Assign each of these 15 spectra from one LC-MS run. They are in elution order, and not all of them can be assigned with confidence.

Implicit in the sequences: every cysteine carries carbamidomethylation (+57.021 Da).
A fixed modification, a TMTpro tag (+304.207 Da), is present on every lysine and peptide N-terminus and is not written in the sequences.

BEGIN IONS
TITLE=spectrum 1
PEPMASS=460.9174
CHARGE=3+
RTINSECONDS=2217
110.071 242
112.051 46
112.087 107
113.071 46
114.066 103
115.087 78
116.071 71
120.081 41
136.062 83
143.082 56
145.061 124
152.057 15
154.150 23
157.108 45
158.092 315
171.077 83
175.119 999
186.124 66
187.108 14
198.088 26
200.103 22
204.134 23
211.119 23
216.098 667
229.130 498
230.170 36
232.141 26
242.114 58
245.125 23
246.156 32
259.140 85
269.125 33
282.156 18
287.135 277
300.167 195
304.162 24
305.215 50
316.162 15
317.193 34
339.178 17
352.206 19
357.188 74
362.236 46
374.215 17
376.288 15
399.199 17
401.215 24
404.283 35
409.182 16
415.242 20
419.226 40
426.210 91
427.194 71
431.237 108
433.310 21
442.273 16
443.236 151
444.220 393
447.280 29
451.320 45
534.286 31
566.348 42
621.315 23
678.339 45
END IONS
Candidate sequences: {"GGDSGHDK": "90%"}
Modifications: only the fixed ones
Elemental formula: C45[13C]14H95N13[15N]4O20
Theoretical neutral mass: 1379.7290 Da
Source protein: Ribosomal protein S6 kinase alpha-5 (RPS6KA5, O75582)
Stretches of unproven order: G2-D3
Assigned peaks:
451.320 y1
566.348 y2
352.206 y3++
362.236 b1
534.286 b3
621.315 b4
678.339 b5
433.310 y1-H2O
399.199 b6-H2O++
110.071 imm. H
305.215 cleaved tag

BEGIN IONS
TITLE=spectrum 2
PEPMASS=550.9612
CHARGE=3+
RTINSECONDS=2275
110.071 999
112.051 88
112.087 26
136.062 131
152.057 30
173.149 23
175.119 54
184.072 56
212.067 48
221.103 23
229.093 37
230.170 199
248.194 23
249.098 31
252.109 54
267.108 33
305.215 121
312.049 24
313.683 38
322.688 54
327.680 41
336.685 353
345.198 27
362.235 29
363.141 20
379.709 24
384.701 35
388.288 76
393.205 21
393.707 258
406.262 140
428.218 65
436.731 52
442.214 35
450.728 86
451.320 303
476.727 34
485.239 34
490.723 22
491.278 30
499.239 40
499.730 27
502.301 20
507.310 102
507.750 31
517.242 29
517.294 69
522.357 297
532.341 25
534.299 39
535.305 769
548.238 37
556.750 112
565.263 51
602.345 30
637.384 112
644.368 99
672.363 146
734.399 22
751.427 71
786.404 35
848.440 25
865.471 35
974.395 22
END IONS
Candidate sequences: {"TEHNNNDAK": "99%"}
Modifications: only the fixed ones
Elemental formula: C56[13C]14H113N17[15N]4O24
Theoretical neutral mass: 1649.8618 Da
Source protein: Ashwin (C2orf49, Q9BVC5)
Stretches of unproven order: none
Assigned peaks:
451.320 y1
522.357 y2
637.384 y3
751.427 y4
865.471 y5
406.262 b1
535.305 b2
672.363 b3
336.685 b3++
786.404 b4
393.707 b4++
450.728 b5++
507.750 b6++
565.263 b7++
734.399 y4-NH3
848.440 y5-NH3
517.294 b2-H2O
327.680 b3-H2O++
384.701 b4-H2O++
442.214 b5-NH3++
499.239 b6-NH3++
556.750 b7-NH3++
507.310 a2
644.368 a3
229.093 internal-NN
249.098 internal-EH-H2O
252.109 internal-HN
267.108 internal-EH
110.071 imm. H
305.215 cleaved tag

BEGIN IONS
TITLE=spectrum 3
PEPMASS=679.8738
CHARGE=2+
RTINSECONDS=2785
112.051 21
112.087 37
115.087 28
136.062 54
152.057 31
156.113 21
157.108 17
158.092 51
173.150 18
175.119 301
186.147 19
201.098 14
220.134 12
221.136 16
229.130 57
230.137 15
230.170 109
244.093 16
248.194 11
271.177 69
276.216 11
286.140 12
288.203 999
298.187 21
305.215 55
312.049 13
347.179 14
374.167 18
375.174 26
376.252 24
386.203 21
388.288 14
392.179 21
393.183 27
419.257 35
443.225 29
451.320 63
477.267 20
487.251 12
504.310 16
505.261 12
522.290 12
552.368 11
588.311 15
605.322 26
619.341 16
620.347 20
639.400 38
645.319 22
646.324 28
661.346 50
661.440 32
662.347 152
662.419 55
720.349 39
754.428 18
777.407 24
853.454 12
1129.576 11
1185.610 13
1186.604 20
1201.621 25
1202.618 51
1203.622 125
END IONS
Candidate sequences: {"NADDSTK": "90%"}
Modifications: only the fixed ones
Elemental formula: C44[13C]14H97N11[15N]4O21
Theoretical neutral mass: 1357.7335 Da
Source protein: Wings apart-like protein homolog (WAPL, Q7Z5K2)
Stretches of unproven order: A2-D3
Assigned peaks:
451.320 y1
552.368 y2
639.400 y3
754.428 y4
419.257 b1
605.322 b3
720.349 b4
305.215 cleaved tag

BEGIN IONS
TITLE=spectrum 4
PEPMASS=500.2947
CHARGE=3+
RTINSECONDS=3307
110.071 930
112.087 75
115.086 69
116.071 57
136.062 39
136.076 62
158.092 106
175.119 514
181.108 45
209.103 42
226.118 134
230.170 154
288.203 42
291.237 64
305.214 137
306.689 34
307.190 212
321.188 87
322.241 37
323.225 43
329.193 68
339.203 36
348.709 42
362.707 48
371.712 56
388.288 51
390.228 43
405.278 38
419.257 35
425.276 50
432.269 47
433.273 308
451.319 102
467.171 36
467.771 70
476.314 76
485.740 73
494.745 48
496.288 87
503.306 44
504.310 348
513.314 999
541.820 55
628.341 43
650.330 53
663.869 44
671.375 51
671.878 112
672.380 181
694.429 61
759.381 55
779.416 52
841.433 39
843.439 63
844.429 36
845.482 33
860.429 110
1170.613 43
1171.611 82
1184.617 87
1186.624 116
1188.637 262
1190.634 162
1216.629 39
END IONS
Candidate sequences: {"SEEKELR": "60%", "another sequence or form": "40%"}
Assigned peaks:
175.119 y1
288.203 y2
425.276 y4++
650.330 b3
541.820 b4++
158.092 y1-NH3
112.087 imm. R-NH3
305.214 cleaved tag
Further peaks fit a co-eluting peptide: QAHTMDPQLR [z=3] - b2 504.310, y4 513.314, y5 628.341, y6 759.381, y7 860.429

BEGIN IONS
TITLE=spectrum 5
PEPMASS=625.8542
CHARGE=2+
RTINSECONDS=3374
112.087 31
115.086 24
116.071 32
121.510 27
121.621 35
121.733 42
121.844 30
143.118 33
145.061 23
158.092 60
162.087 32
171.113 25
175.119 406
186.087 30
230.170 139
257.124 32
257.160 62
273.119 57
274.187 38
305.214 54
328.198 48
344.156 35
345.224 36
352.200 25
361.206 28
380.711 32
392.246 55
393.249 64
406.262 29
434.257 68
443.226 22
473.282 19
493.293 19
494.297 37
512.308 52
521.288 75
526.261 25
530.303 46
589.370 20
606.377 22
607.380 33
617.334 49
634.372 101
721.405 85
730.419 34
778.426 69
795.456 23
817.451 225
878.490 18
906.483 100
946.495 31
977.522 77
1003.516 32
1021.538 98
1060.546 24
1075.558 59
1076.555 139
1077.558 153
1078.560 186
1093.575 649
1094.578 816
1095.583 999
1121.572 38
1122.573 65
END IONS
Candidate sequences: {"ESLSGQAVR": "99%"}
Modifications: only the fixed ones
Elemental formula: C46[13C]7H92N14[15N]2O18
Theoretical neutral mass: 1249.6951 Da
Stretches of unproven order: none
Assigned peaks:
175.119 y1
274.187 y2
345.224 y3
473.282 y4
530.303 y5
617.334 y6
730.419 y7
817.451 y8
434.257 b1
521.288 b2
634.372 b3
721.405 b4
778.426 b5
906.483 b6
977.522 b7
158.092 y1-NH3
257.160 y2-NH3
328.198 y3-NH3
406.262 a1
493.293 a2
606.377 a3
878.490 a6
257.124 internal-GQA
273.119 internal-SGQ
344.156 internal-SGQA
112.087 imm. R-NH3
305.214 cleaved tag

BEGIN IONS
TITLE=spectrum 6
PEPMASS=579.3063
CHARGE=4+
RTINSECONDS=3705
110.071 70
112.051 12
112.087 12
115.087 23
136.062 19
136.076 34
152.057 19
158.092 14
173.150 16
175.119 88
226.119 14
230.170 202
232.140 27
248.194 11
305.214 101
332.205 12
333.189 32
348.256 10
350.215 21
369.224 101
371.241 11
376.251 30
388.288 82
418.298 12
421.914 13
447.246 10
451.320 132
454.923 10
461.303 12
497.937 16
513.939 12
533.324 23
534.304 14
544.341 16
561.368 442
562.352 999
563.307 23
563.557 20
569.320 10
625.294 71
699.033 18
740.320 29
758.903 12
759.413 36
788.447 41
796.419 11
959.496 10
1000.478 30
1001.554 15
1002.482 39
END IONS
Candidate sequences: {"RM[Oxidation]DERPIHAEPQYPVR": "90%"}
Modifications: oxidation on M2
Elemental formula: C94[13C]7H161N29[15N]2O29S
Theoretical neutral mass: 2313.1973 Da
Source protein: Cadherin-2 (CDH2, P19022)
Stretches of unproven order: R1-D3, E4-H8, A9-E10, P11-Q12, P14-V15
Assigned peaks:
175.119 y1
371.241 y3
534.304 y4
759.413 y6
959.496 y8
796.419 y13++
158.092 y1-NH3
563.307 precursor-CH4SO++++
110.071 imm. H
112.087 imm. R-NH3
136.076 imm. Y
305.214 cleaved tag
563.557 precursor-CH4SO++++ M+1

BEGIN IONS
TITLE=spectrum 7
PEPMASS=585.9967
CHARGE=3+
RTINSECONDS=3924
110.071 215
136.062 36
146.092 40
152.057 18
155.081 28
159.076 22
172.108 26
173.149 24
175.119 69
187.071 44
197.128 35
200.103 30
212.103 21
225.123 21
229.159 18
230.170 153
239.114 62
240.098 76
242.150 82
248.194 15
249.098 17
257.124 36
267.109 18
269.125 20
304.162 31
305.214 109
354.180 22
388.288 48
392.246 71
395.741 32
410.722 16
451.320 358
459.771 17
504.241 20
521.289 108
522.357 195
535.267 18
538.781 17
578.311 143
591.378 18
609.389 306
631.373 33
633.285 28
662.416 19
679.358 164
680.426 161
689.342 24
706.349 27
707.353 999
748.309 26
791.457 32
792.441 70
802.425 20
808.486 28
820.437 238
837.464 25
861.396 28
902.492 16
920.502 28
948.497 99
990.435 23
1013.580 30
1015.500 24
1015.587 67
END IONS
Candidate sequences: {"SEGELQQASAK": "99%"}
Modifications: only the fixed ones
Elemental formula: C62[13C]14H128N16[15N]4O26
Theoretical neutral mass: 1754.9660 Da
Source protein: Golgin subfamily A member 4 (GOLGA4, Q13439)
Stretches of unproven order: none
Assigned peaks:
451.320 y1
522.357 y2
609.389 y3
680.426 y4
808.486 y5
392.246 b1
521.289 b2
578.311 b3
707.353 b4
820.437 b5
948.497 b6
591.378 y3-H2O
662.416 y4-H2O
791.457 y5-NH3
395.741 y5-H2O++
459.771 y6-H2O++
689.342 b4-H2O
802.425 b5-H2O
679.358 a4
792.441 a5
920.502 a6
159.076 internal-AS
172.108 internal-QA-CO
187.071 internal-EG
200.103 internal-QA
242.150 internal-LQ
257.124 internal-QQ
305.214 cleaved tag

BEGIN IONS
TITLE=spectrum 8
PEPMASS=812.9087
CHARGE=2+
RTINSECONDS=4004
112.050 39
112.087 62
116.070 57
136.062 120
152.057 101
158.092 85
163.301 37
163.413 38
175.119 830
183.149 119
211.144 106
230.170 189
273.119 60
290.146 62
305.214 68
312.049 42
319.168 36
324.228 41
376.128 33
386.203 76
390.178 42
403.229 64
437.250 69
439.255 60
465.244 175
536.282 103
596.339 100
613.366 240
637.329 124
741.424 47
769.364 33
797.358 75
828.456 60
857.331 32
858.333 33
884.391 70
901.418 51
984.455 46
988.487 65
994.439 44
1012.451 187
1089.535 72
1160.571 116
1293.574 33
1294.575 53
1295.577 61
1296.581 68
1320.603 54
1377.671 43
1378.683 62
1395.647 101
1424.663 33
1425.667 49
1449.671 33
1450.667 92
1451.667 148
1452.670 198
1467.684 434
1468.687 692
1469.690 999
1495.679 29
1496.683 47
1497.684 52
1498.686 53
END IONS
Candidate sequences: {"CATCSQPILDR": "99%"}
Modifications: only the fixed ones
Elemental formula: C60[13C]7H114N18[15N]2O22S2
Theoretical neutral mass: 1623.8034 Da
Source protein: Thyroid receptor-interacting protein 6 (TRIP6, Q15654)
Stretches of unproven order: P7-I8
Assigned peaks:
175.119 y1
290.146 y2
403.229 y3
613.366 y5
741.424 y6
828.456 y7
988.487 y8
1089.535 y9
1160.571 y10
465.244 b1
536.282 b2
637.329 b3
797.358 b4
884.391 b5
1012.451 b6
158.092 y1-NH3
273.119 y2-NH3
386.203 y3-NH3
596.339 y5-NH3
994.439 b6-H2O
437.250 a1
769.364 a4
984.455 a6
324.228 internal-PIL
376.128 internal-CSQ
439.255 internal-PILD
112.087 imm. R-NH3
305.214 cleaved tag

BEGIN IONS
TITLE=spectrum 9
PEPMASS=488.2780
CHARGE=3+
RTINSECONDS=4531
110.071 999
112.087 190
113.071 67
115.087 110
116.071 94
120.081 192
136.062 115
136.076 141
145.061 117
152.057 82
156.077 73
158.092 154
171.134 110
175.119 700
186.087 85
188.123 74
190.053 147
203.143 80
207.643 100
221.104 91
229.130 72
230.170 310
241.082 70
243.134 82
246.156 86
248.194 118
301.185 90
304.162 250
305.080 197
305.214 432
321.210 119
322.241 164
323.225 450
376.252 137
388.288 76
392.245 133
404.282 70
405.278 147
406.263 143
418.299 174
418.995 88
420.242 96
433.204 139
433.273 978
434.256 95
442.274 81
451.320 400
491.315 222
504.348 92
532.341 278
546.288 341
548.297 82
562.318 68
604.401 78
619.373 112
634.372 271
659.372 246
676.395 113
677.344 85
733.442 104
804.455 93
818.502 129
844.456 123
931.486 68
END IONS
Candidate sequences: {"QVSGQLLEER": "99%"}
Modifications: only the fixed ones
Elemental formula: C56[13C]7H108N16[15N]2O21
Theoretical neutral mass: 1461.8112 Da
Source protein: Mitotic spindle assembly checkpoint protein MAD1 (MAD1L1, Q9Y6D9)
Stretches of unproven order: none
Assigned peaks:
175.119 y1
304.162 y2
433.204 y3
546.288 y4
659.372 y5
844.456 y7
931.486 y8
433.273 b1
532.341 b2
619.373 b3
676.395 b4
804.455 b5
158.092 y1-NH3
405.278 a1
504.348 a2
112.087 imm. R-NH3
305.214 cleaved tag

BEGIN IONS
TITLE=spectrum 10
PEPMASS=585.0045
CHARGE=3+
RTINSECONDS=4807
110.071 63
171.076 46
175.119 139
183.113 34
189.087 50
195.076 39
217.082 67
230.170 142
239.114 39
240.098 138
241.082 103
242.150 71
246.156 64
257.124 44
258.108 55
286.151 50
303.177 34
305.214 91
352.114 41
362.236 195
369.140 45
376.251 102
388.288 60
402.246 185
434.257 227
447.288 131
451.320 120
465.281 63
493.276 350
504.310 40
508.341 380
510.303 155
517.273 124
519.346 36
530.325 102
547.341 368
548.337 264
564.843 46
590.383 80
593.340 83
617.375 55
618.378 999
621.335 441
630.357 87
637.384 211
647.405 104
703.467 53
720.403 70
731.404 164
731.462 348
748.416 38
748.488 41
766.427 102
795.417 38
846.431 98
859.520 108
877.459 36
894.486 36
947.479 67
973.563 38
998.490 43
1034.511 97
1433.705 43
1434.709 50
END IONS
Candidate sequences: {"ELALQQEEGK": "99%"}
Modifications: only the fixed ones
Elemental formula: C64[13C]14H131N15[15N]4O25
Theoretical neutral mass: 1751.9915 Da
Source protein: Mitochondrial chaperone BCS1 (BCS1L, Q9Y276)
Stretches of unproven order: none
Assigned peaks:
451.320 y1
508.341 y2
637.384 y3
766.427 y4
894.486 y5
434.257 b1
547.341 b2
618.378 b3
731.462 b4
859.520 b5
748.416 y4-H2O
877.459 y5-NH3
519.346 a2
590.383 a3
703.467 a4
305.214 cleaved tag
Further peaks fit a co-eluting peptide: GMQVSTDTLDVQR [z=3] - y1 175.119, y2 303.177, y3 402.246, b2 493.276, y4 517.273, b3 621.335, y5 630.357, b4 720.403, y6 731.404, y7 846.431, y8 947.479, y9 1034.511

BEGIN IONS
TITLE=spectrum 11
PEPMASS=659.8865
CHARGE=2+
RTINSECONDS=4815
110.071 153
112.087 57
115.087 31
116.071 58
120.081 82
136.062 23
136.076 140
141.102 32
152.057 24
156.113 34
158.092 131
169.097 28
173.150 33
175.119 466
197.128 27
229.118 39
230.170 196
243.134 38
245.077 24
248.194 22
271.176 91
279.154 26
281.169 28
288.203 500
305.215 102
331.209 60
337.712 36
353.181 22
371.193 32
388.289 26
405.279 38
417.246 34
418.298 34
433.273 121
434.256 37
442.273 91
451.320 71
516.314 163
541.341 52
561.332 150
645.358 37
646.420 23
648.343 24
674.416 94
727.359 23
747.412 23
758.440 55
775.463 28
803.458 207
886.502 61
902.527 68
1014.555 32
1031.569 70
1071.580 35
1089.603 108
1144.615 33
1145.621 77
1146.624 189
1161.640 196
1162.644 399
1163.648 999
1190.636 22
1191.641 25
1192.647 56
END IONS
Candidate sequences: {"QQLEVELR": "99%"}
Modifications: only the fixed ones
Elemental formula: C51[13C]7H100N14[15N]2O18
Theoretical neutral mass: 1317.7577 Da
Source protein: Desmoplakin (DSP, P15924)
Stretches of unproven order: none
Assigned peaks:
175.119 y1
288.203 y2
417.246 y3
516.314 y4
645.358 y5
758.440 y6
886.502 y7
433.273 b1
561.332 b2
674.416 b3
803.458 b4
902.527 b5
1031.569 b6
158.092 y1-NH3
271.176 y2-NH3
405.279 a1
646.420 a3
775.463 a4
353.181 internal-QLE-H2O
371.193 internal-QLE
112.087 imm. R-NH3
305.215 cleaved tag

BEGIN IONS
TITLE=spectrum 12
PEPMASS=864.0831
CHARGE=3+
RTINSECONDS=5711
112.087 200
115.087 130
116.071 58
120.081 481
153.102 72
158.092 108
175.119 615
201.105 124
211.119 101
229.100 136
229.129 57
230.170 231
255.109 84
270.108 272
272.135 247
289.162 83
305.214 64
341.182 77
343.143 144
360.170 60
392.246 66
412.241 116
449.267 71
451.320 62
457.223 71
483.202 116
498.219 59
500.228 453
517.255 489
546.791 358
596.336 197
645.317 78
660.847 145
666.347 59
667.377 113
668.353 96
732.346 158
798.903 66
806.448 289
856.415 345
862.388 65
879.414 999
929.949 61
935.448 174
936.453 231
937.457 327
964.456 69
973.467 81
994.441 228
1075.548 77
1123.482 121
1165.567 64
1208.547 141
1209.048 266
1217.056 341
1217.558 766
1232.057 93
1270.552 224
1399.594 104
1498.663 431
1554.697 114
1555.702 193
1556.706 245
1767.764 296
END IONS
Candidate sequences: {"SGFARPGDVEFEDFSQPMNR": "99%"}
Modifications: only the fixed ones
Elemental formula: C107[13C]7H169N29[15N]2O36S
Theoretical neutral mass: 2589.2243 Da
Source protein: Cdc42-interacting protein 4 (TRIP10, Q15642)
Stretches of unproven order: P6-D8, P17-M18
Assigned peaks:
175.119 y1
289.162 y2
517.255 y4
645.317 y5
732.346 y6
879.414 y7
994.441 y8
1123.482 y9
1270.552 y10
1399.594 y11
1498.663 y12
1767.764 y15
392.246 b1
449.267 b2
596.336 b3
667.377 b4
412.241 b5++
546.791 b8++
660.847 b10++
798.903 b12++
856.415 b13++
929.949 b14++
973.467 b15++
158.092 y1-NH3
272.135 y2-NH3
500.228 y4-NH3
862.388 y7-NH3
806.448 b5-NH3
1075.548 b8-NH3
964.456 b15-H2O++
201.105 internal-PM-CO
229.100 internal-PM
270.108 internal-PGD
343.143 internal-PMN
498.219 internal-PGDVE
112.087 imm. R-NH3
120.081 imm. F
305.214 cleaved tag

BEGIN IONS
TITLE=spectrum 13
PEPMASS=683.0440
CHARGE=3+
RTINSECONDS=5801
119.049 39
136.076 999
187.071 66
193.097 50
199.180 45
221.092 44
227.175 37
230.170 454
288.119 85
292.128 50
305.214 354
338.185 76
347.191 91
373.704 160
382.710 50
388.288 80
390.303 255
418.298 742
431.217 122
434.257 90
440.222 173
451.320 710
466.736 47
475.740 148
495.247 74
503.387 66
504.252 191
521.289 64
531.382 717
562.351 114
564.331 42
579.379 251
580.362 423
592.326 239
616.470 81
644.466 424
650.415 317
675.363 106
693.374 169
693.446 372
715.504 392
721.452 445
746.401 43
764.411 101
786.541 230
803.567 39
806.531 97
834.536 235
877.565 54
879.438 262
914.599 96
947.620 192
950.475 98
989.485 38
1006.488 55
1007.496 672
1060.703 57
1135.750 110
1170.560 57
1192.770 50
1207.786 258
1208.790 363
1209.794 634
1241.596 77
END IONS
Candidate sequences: {"ESATADAGYAILEK": "99%"}
Modifications: only the fixed ones
Elemental formula: C78[13C]14H149N17[15N]4O30
Theoretical neutral mass: 2046.1130 Da
Source protein: RNA-binding protein 10 (RBM10, P98175)
Stretches of unproven order: none
Assigned peaks:
451.320 y1
580.362 y2
693.446 y3
806.531 y4
877.565 y5
434.257 b1
521.289 b2
592.326 b3
693.374 b4
764.411 b5
879.438 b6
950.475 b7
1007.496 b8
1170.560 b9
1241.596 b10
562.351 y2-H2O
675.363 b4-H2O
746.401 b5-H2O
989.485 b8-H2O
564.331 a3
288.119 internal-TAD
292.128 internal-AGY
136.076 imm. Y
305.214 cleaved tag
Further peaks fit a co-eluting peptide: LLIAAQK [z=2] - b2 531.382, y2 579.379, b3 644.466, y3 650.415, b4 715.504, y4 721.452, b5 786.541, y5 834.536, b6 914.599, y6 947.620

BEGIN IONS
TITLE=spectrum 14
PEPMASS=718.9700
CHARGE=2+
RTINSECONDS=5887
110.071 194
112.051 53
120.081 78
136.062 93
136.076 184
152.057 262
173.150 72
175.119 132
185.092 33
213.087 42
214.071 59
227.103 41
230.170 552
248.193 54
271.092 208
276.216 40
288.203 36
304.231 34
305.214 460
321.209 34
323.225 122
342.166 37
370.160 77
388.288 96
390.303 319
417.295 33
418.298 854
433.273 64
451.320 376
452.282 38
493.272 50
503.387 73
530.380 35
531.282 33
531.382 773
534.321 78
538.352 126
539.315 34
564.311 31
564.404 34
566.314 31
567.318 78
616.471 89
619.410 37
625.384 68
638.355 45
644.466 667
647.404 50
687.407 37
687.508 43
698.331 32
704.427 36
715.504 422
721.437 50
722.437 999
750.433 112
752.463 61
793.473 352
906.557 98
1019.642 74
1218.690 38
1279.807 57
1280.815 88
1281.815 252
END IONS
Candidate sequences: {"LLLAPSSK": "99%"}
Modifications: only the fixed ones
Elemental formula: C54[13C]14H119N11[15N]4O17
Theoretical neutral mass: 1435.9259 Da
Source protein: Helicase MOV-10 (MOV10, Q9HCE1)
Stretches of unproven order: none
Assigned peaks:
451.320 y1
538.352 y2
625.384 y3
722.437 y4
793.473 y5
906.557 y6
1019.642 y7
418.298 b1
531.382 b2
644.466 b3
715.504 b4
704.427 y4-H2O
390.303 a1
503.387 a2
616.471 a3
687.508 a4
185.092 internal-PS
305.214 cleaved tag

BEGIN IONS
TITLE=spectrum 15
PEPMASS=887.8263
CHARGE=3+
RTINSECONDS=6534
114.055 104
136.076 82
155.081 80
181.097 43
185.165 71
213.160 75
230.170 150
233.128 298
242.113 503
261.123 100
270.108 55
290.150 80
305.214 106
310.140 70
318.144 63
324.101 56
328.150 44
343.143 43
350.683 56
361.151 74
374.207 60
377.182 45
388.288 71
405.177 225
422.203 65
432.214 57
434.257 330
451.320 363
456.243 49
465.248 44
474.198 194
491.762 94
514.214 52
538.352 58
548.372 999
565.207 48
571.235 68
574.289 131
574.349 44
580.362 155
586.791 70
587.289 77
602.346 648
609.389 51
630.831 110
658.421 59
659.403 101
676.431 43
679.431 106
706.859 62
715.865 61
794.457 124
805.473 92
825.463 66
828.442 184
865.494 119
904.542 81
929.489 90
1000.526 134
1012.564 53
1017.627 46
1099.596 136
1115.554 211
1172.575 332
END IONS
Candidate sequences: {"EPAPETADGPYLVIVEQPK": "99%"}
Modifications: only the fixed ones
Elemental formula: C109[13C]14H195N23[15N]4O37
Theoretical neutral mass: 2660.4558 Da
Source protein: Nuclear factor NF-kappa-B p100 subunit (NFKB2, Q00653)
Stretches of unproven order: P2-A3, P4-E5, P10-V13
Assigned peaks:
451.320 y1
548.372 y2
676.431 y3
805.473 y4
904.542 y5
1017.627 y6
434.257 b1
602.346 b3
828.442 b5
929.489 b6
1000.526 b7
1115.554 b8
1172.575 b9
658.421 y3-H2O
659.403 y3-NH3
574.349 a3
155.081 internal-GP
185.165 internal-LV-CO
213.160 internal-LV
233.128 internal-PY-CO
261.123 internal-PY
270.108 internal-DGP
310.140 internal-PET-H2O
318.144 internal-GPY
328.150 internal-PET
374.207 internal-PYL
514.214 internal-PETAD
571.235 internal-PETADG
136.076 imm. Y
305.214 cleaved tag

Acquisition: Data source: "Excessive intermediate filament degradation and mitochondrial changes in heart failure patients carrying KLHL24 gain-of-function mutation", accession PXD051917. Sample organism: Homo sapiens. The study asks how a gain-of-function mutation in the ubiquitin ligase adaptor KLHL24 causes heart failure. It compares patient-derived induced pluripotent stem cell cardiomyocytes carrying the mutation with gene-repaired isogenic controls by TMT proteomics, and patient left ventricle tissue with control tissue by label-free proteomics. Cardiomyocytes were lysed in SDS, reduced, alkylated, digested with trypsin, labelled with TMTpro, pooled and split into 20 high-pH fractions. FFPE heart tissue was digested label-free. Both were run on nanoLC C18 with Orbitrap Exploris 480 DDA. Cleaved with trypsin. The mass spectrometer used was Orbitrap Exploris 480, with HCD as the fragmentation method.